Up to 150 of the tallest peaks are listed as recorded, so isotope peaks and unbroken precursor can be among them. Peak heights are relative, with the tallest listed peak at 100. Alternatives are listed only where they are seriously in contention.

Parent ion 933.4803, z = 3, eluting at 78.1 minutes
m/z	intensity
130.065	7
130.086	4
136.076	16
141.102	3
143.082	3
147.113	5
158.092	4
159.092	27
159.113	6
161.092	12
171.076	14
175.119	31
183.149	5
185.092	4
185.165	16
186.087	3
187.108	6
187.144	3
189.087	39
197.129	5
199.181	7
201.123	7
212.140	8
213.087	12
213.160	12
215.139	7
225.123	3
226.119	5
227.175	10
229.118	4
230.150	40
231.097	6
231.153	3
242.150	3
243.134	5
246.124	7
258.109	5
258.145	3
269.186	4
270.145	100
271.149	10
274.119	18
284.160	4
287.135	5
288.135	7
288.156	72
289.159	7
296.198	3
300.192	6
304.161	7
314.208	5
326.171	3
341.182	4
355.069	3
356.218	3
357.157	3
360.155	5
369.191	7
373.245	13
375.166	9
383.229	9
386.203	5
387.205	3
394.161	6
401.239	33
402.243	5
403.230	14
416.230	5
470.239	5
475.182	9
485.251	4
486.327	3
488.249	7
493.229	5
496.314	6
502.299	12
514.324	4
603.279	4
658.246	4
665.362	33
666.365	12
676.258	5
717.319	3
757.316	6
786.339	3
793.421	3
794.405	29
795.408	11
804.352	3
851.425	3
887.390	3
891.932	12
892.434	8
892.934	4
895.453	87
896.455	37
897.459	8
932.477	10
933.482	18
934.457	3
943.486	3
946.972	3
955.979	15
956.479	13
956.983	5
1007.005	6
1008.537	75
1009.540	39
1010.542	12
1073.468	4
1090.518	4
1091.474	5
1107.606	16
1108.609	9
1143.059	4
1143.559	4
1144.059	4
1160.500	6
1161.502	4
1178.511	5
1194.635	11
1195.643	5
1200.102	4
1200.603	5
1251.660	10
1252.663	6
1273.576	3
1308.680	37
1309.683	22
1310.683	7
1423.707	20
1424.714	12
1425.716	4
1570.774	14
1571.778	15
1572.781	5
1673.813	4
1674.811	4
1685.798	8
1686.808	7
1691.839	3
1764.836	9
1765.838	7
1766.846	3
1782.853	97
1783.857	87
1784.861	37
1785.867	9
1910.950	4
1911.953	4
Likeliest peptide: TSVILSWTKPDFDGGSVITEYVVER, very strong, 99%
Precursor error: +0.6 ppm | Cleavages seen: 21 of 24 | From protein: Titin (TTN, Q8WZ42) | Neutral mass: 2797.419 Da | Order not fixed by the main ion series: T1-S2, S6-T8
Matched peaks: y1 +R at 175.12; y2 +E at 304.16; y3 +V at 403.23; y4 +V at 502.30; y5 +Y at 665.36; y6 +E at 794.41; y7 +T at 895.45; y8 +I at 1008.54; y9 +V at 1107.61; y10 +S at 1194.64; y11 +G at 1251.66; y12 +G at 1308.68; y13 +D at 1423.71; y14 +F at 1570.77; y15 +D at 1685.80; y16 +P at 1782.85; y16++ at 891.93; y17 +K at 1910.95; y17++ at 955.98; y20++ +SWT at 1143.06; b2 +TS at 189.09; b3 +V at 288.16; b4 +I at 401.24; b5 +L at 514.32; b16 at 1691.84; y1-NH3 at 158.09; y2-NH3 at 287.14; y3-NH3 at 386.20; y16-H2O at 1764.84; y17-H2O++ at 946.97; b2-H2O at 171.08; b3-H2O at 270.15; b4-H2O at 383.23; b5-H2O at 496.31; b16-H2O at 1673.81; b16-NH3 at 1674.81; b18-H2O++ at 943.49; a2 at 161.09; a4 at 373.25; a5 at 486.33; precursor+++ at 933.48; internal SV-CO at 159.11; internal PD-CO at 185.09; internal VI-CO at 185.17; internal SV at 187.11; internal IT-CO at 187.14; internal IT-H2O at 197.13; internal IL-CO at 199.18; internal LS at 201.12; internal TK-H2O at 212.14; internal PD at 213.09; internal VI at 213.16; internal IT at 215.14; internal IL at 227.18; internal VE at 229.12; internal TK at 230.15; internal TE at 231.10; internal SW-CO at 246.12; internal SW at 274.12; internal WT at 288.14; internal ILS-H2O at 296.20; internal SVI at 300.19; internal ILS at 314.21; internal KPD at 341.18; internal SWT-H2O at 357.16; internal PDF at 360.16; internal LSW-H2O at 369.19; internal SWT at 375.17; internal LSW at 387.21; internal TEY at 394.16; internal WTK at 416.23; internal PDFD at 475.18; internal LSWT at 488.25; internal TEYV at 493.23; Y immonium at 136.08; W immonium at 159.09; internal TK M+1 at 231.15; b3-H2O M+1 at 271.15; b3 M+1 at 289.16; b4 M+1 at 402.24; y5 M+1 at 666.37; y6 M+1 at 795.41; y16++ M+1 at 892.43; y16++ M+2 at 892.93; y7 M+1 at 896.46; y7 M+2 at 897.46; y17++ M+1 at 956.48; y17++ M+2 at 956.98; y8 M+1 at 1009.54; y8 M+2 at 1010.54; y9 M+1 at 1108.61; y20++ M+1 at 1143.56; y20++ M+2 at 1144.06; y10 M+1 at 1195.64; y11 M+1 at 1252.66; y12 M+1 at 1309.68; y12 M+2 at 1310.68; y13 M+1 at 1424.71; y13 M+2 at 1425.72; y14 M+1 at 1571.78; y14 M+2 at 1572.78; y15 M+1 at 1686.81; y16-H2O M+1 at 1765.84; y16-H2O M+2 at 1766.85; y16 M+1 at 1783.86; y16 M+2 at 1784.86; y16 M+3 at 1785.87; y17 M+1 at 1911.95

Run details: Sampled organism(s): Homo sapiens. The sample: clinical group: histologically normal; time: fetal; material: heart; extract: SDS-PAGE gel protein fractionation; method: gel fractionation, LTQ Orbitrap Velos; fraction: 03. Protease: trypsin. The method of fragmentation was HCD.